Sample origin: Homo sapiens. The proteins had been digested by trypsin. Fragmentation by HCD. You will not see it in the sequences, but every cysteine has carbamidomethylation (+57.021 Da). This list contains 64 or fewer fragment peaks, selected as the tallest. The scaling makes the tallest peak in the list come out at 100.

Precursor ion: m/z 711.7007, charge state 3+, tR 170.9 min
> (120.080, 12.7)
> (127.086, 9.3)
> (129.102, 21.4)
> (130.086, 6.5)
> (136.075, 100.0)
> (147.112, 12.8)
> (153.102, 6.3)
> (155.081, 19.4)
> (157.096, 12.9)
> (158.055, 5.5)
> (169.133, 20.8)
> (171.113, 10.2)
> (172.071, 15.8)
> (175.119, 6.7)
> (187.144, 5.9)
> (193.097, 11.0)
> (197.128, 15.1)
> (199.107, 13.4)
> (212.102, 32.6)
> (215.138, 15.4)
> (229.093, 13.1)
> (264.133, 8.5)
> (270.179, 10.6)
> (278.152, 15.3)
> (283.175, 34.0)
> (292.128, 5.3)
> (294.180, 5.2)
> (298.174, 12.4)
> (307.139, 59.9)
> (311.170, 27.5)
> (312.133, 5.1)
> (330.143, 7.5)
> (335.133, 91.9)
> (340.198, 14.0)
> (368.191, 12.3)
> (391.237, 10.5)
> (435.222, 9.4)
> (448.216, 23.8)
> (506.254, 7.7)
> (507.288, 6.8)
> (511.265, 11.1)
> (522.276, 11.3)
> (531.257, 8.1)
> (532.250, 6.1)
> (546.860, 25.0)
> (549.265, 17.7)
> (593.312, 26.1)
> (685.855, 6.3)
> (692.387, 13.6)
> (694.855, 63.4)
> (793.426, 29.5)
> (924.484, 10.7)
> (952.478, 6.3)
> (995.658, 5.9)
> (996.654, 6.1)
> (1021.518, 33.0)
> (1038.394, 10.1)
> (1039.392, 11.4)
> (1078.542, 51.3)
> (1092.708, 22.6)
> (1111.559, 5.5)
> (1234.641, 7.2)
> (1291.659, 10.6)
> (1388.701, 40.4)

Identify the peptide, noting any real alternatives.
(carb)-AGYITPVPGGVGPMTVAMLMK
Conf.: secure, 99%

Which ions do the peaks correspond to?
127.086 (internal PG-CO); 129.102 (y_1-H2O); 130.086 (y_1-NH3); 136.075 (imm. Y); 147.112 (y_1); 155.081 (internal PG); 157.096 (internal GV); 169.133 (internal PV-CO); 171.113 (internal VA); 172.071 (b_2); 187.144 (internal IT-CO); 197.128 (internal PV); 199.107 (internal TP); 212.102 (internal PGG); 215.138 (internal IT); 278.152 (y_2); 294.180 (internal PVP); 298.174 (internal TPV); 307.139 (a_3); 311.170 (internal VPGG); 335.133 (b_3); 368.191 (internal PGGVG); 391.237 (y_3); 435.222 (internal GYIT); 448.216 (b_4); 507.288 (internal PVPGGV); 511.265 (y_9++); 522.276 (y_4); 531.257 (b_5-H2O); 549.265 (b_5); 593.312 (y_5); 685.855 (y_14-H2O++); 692.387 (y_6); 694.855 (y_14++); 793.426 (y_7); 1021.518 (y_9); 1078.542 (y_10); 1234.641 (y_12); 1291.659 (y_13); 1388.701 (y_14)

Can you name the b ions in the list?
b2, b3, b4 and b5.

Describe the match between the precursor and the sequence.
theoretical_mz=711.7017; error=-1.4 ppm.

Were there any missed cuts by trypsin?
No missed sites.